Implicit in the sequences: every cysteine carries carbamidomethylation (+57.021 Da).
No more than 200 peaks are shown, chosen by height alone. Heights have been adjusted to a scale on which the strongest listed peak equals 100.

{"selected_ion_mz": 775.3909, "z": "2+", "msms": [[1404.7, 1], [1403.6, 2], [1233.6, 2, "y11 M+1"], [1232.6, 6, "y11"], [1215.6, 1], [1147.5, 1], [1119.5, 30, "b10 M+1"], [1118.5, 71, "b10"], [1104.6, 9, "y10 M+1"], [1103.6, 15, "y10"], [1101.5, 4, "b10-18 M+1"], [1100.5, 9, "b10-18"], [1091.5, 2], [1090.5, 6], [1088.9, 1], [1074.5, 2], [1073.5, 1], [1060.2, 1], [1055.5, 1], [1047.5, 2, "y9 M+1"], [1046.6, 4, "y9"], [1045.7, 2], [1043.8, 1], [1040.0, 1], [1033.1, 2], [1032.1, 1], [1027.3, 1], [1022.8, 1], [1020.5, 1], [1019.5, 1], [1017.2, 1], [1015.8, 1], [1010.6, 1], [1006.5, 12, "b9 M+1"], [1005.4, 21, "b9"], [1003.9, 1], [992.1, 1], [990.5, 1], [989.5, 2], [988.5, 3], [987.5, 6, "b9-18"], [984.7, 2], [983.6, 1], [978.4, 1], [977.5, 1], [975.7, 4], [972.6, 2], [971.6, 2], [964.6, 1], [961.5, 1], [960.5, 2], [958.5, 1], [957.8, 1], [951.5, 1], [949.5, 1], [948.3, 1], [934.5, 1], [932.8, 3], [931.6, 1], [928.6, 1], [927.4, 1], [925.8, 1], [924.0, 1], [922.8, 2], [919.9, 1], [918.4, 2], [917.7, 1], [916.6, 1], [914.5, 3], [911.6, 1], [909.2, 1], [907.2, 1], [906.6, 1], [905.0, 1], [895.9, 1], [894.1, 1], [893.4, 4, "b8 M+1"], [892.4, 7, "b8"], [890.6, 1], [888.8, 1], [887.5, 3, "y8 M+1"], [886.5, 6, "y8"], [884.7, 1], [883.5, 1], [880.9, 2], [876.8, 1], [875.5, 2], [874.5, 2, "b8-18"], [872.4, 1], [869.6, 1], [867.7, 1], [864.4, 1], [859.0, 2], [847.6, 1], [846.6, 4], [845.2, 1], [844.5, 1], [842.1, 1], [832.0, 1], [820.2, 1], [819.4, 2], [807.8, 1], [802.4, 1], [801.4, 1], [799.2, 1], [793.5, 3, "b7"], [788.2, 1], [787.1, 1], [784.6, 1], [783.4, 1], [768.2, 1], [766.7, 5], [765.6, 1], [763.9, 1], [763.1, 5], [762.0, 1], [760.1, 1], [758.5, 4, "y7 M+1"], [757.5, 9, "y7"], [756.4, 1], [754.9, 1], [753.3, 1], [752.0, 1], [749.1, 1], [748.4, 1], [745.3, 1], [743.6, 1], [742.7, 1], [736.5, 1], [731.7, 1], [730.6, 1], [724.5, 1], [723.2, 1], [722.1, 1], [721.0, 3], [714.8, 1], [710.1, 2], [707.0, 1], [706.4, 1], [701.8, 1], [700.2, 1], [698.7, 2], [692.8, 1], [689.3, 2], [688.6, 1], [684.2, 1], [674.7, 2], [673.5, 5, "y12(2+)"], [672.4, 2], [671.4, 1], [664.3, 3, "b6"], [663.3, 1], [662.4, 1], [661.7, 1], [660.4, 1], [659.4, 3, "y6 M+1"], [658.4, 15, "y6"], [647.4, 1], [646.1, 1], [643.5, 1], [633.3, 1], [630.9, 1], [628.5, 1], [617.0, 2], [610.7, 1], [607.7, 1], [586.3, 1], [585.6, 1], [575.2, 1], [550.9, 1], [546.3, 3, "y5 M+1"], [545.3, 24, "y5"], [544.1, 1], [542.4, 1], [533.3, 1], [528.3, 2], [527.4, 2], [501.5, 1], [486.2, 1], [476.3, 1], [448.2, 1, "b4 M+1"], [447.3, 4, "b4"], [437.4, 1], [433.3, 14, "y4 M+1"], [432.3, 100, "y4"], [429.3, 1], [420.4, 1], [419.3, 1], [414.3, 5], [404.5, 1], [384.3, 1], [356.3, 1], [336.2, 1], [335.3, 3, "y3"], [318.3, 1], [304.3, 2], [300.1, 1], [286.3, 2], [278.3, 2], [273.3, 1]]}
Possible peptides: {"FGLEGCEVLIPGMK": "99%"}
PTMs: only the fixed ones
Theoretical neutral mass: 1548.7680 Da
Precursor mass error: -0.5 ppm
Explained intensity: 64%
Bonds covered: 10 of 13
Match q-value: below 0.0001
Residues the ladder does not order: F1-G2, G12-K14

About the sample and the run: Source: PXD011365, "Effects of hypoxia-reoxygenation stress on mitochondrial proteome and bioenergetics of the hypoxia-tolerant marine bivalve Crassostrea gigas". Derived from Magallana gigas. Sample details: material: gill mitochondria; extract: phosphoprotein-enriched mitochondrial proteins. The peptides come from proteins digested with trypsin. Low-resolution MS/MS; allow 0.5 m/z on fragment masses.